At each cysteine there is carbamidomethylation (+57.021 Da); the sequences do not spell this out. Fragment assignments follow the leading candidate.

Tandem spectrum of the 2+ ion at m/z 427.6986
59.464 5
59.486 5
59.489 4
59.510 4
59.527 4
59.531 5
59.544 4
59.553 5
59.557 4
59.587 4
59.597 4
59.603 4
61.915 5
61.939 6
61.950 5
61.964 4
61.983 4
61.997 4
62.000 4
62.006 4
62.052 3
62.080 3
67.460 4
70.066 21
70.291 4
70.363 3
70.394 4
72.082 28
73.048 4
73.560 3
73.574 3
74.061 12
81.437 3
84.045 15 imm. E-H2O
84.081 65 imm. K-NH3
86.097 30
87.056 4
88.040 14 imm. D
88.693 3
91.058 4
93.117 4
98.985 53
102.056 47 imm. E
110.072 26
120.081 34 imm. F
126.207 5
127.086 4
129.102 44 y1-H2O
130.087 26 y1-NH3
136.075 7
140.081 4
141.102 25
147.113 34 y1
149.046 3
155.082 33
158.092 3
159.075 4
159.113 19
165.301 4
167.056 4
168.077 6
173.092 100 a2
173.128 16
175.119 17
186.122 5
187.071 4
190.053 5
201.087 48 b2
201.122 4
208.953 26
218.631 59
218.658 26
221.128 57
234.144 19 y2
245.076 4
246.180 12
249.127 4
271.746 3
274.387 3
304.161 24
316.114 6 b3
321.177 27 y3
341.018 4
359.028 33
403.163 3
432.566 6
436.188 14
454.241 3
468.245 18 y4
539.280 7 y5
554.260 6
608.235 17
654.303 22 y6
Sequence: AEDAFSSK (confidence 99%)
Modified residues: none; Formula: C36H55N9O15; Calculated monoisotopic mass: 853.3818 Da; Mass error: +1.0 ppm; Share of listed intensity explained: 40%; Bond coverage: 6 of 7; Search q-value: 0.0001; Protein: Protein clueless (clu, A1ZAB5); Position in protein: 425-432; Species: Drosophila melanogaster; Order not shown by the fragments: A1-E2

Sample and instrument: Derived from Drosophila melanogaster. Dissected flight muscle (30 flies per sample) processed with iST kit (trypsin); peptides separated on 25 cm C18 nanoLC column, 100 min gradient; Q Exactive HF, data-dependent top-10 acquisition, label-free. Experimental condition: material: flight muscle. Enzyme used for proteolysis: trypsin. Which instrument and fragmentation? Q Exactive HF and HCD.